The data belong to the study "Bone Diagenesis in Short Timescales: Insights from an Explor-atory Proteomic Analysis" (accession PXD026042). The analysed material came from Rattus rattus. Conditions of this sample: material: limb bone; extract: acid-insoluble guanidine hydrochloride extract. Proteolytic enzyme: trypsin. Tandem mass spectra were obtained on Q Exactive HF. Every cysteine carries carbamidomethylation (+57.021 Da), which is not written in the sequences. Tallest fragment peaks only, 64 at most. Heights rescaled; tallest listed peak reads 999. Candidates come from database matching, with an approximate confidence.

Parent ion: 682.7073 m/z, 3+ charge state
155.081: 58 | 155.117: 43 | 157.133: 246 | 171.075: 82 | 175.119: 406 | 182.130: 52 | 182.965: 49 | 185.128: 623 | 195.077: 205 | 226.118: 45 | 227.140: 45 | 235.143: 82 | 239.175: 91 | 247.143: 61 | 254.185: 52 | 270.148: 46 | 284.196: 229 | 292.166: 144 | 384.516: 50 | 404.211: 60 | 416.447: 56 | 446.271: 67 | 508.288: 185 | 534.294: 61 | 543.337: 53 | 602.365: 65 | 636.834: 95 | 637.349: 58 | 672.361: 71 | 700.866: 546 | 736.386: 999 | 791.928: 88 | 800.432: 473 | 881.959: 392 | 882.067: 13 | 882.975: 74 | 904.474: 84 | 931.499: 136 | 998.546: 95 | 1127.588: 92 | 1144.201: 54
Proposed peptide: LAVYKAGAQEGAERGVSAIR
Confidence: 99%
Mods: none
Molecular formula: C88H148N28O28
Intensity explained: 77%
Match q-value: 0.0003
Measured neutral mass: 2045.100 Da
What each peak is:
157.133	a2
175.119	y1
185.128	b2
284.196	b3
292.166	YK internal
446.271	y4
508.288	y10^2
602.365	y6
636.834	y12^2
672.361	y13^2
700.866	y14^2
736.386	y15^2
791.928	b16-18^2
800.432	y16^2
881.959	y17^2
931.499	y18^2
998.546	y10-17
1127.588	y11-17